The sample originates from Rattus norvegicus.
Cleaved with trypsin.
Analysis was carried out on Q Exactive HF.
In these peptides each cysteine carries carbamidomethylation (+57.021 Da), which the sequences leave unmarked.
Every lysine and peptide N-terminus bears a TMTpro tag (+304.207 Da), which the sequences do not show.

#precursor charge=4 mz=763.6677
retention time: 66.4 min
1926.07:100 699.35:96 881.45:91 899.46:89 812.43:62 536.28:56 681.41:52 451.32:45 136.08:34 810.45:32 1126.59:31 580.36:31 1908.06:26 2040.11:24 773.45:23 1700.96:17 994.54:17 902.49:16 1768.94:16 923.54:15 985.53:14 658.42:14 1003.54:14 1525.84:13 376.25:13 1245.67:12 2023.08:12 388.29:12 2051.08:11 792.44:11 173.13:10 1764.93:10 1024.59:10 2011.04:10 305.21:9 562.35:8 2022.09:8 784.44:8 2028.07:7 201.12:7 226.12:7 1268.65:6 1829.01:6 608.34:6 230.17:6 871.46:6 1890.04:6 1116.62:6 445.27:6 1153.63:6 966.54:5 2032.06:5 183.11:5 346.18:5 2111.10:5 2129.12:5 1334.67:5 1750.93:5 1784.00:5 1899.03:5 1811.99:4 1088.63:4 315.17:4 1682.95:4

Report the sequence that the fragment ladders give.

The precursor is at m/z 763.6677, its charge is 4+, and its neutral mass is 3050.642 Da.

Start at 19.018 (water plus a proton) and follow the y series from the C-terminus:
y1 451.32: +432.30 = K(+304.21)
y2 580.36: +129.04 = E
y3 681.41: +101.05 = T
y4 810.45: +129.04 = E
y5 923.54: +113.09 = L/I
y6 1024.59: +101.05 = T
y7 1153.63: +129.04 = E
y8 1268.65: +115.02 = D
y9 1700.96: +432.31 = K(+304.21)
y10 1829.01: +128.05 = Q
y11 1926.07: +97.06 = P
y12 2040.11: +114.04 = N
The last y ion falls 1011.54 short of MH+, which corresponds to an unresolved gap

b ladder, read from the N-terminal end, beginning with a proton (1.007):
b1 376.25: +375.24 = A with the terminal +304.21
b2 536.28: +160.03 = C(+57.02)
b3 699.35: +163.07 = Y
b4 812.43: +113.08 = L/I
b5 899.46: +87.03 = S
b7 1126.59: +227.13 = perhaps A + R, or L/I + N, or Q + V (order unknown)
b 1784.00: +657.41 = an unresolved gap
b 1899.03: +115.03 = D
b 2028.07: +129.04 = E
b 2129.12: +101.05 = T

The complement of y 2040.11 lies 113.09 from b 899.46: L/I

Sequence matched: ACYLSINPQKDETLETEK (theoretical mass 3050.642 Da). The ladders do not distinguish L from I.

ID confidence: 99%
Assignments: 1926.07 y11, 699.35 b3, 881.45 b5-H2O, 899.46 b5, 812.43 b4, 536.28 b2, 681.41 y3, 451.32 y1, 136.08 imm Y, 810.45 y4, 1126.59 b7, 580.36 y2, 1908.06 y11-H2O, 2040.11 y12, 773.45 int. PQKD, 1700.96 y9, 994.54 b6-H2O, 902.49 int. PQKDE, 923.54 y5, 658.42 int. PQK, 1003.54 int. PQKDET, 376.25 b1, 2023.08 y12-NH3, 792.44 y4-H2O, 173.13 int. LS-CO, 1024.59 y6, 2011.04 b12-NH3, 305.21 cleaved tag, 562.35 y2-H2O, 2022.09 y12-H2O, 784.44 a4, 2028.07 b12, 201.12 int. LS, 226.12 int. PQ, 1268.65 y8, 1829.01 y10, 871.46 a5, 1153.63 y7, 183.11 int. LS-H2O, 2111.10 b13-H2O, 2129.12 b13, 1334.67 b9-NH3, 1784.00 b10, 1899.03 b11, 1811.99 y10-NH3, 315.17 int. SIN, 1682.95 y9-H2O